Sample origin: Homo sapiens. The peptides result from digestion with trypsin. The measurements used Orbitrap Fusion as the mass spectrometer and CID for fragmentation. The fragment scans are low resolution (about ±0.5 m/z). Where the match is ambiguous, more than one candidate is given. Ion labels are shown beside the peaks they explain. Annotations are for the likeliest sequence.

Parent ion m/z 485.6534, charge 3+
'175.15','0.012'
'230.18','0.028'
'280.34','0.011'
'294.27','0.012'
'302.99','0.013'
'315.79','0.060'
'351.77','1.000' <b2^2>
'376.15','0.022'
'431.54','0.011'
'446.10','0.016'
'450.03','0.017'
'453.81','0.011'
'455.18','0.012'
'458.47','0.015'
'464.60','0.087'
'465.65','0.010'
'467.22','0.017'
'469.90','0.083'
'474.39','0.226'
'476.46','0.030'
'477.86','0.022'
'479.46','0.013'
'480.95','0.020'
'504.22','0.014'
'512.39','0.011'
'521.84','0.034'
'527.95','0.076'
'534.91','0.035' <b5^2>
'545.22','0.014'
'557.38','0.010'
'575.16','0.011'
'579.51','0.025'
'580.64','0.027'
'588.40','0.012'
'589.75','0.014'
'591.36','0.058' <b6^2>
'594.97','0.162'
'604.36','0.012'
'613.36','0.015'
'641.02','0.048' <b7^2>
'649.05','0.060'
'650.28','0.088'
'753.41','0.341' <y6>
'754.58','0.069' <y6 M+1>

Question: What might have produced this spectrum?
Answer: [+229.1629]-K[+229.1629]DPVK[+42.0106]IVR (prob. 95%)

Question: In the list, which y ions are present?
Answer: y6.

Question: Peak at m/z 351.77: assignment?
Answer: At m/z 351.77: b2^2, corresponding to the first 2 residues (KD), charge 2+.

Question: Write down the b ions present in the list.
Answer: b2, b5, b6 and b7.